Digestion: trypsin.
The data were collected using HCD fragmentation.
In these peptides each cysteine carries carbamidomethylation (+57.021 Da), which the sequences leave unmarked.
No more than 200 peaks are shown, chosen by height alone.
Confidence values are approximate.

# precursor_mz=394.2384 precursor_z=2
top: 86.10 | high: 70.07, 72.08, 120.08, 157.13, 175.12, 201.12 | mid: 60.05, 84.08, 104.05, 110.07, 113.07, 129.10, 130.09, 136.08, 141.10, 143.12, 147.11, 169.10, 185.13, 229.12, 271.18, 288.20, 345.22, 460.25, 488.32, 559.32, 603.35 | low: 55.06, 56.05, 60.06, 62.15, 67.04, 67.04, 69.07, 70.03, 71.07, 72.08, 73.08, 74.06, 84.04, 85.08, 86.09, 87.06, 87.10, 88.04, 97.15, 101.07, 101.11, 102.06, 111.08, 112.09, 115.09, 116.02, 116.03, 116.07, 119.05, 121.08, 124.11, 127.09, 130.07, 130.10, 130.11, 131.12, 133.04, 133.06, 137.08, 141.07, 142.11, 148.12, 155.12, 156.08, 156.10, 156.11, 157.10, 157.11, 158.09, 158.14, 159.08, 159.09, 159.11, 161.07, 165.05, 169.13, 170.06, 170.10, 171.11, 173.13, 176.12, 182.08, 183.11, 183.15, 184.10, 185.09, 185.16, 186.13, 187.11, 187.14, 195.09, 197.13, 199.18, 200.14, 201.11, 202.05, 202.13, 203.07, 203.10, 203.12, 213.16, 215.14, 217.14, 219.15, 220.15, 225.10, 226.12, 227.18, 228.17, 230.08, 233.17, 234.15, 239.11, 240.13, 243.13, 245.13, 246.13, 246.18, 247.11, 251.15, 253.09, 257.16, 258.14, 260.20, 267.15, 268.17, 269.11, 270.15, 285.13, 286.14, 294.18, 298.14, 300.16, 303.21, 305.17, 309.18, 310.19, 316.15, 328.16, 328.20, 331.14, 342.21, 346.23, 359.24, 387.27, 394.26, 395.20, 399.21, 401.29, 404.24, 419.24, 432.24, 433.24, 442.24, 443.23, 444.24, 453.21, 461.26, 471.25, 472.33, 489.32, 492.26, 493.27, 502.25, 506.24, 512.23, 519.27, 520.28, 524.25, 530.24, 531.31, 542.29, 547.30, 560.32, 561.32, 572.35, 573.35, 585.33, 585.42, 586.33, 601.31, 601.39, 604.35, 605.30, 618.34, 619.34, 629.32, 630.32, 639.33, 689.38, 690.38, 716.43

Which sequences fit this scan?
ALDSILR
Posterior probability: 0.90

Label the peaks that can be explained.
175.12 (y(1)), 288.20 (y(2)), 401.29 (y(3)), 488.32 (y(4)), 603.35 (y(5)), 716.43 (y(6)), 185.13 (b(2)), 300.16 (b(3)), 157.11 (y(1)-H2O), 158.09 (y(1)-NH3), 271.18 (y(2)-NH3), 157.13 (a(2)), 298.14 (LDS-H2O internal), 316.15 (LDS internal), 60.05 (imm(S)), 86.10 (imm(L/I)), 88.04 (imm(D)), 112.09 (imm(R-NH3)), 87.10 (imm(L/I) isotope), 158.14 (a(2) isotope), 176.12 (y(1) isotope), 186.13 (b(2) isotope), 489.32 (y(4) isotope), 604.35 (y(5) isotope)

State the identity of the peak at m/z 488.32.
Assignment for m/z 488.32: y(4), i.e. the last 4 residues (SILR), charge 1+.

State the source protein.
FRY like transcription coactivator (Fryl, F8VQ05), residues 514 to 520; number of other genes with the same peptide: 2.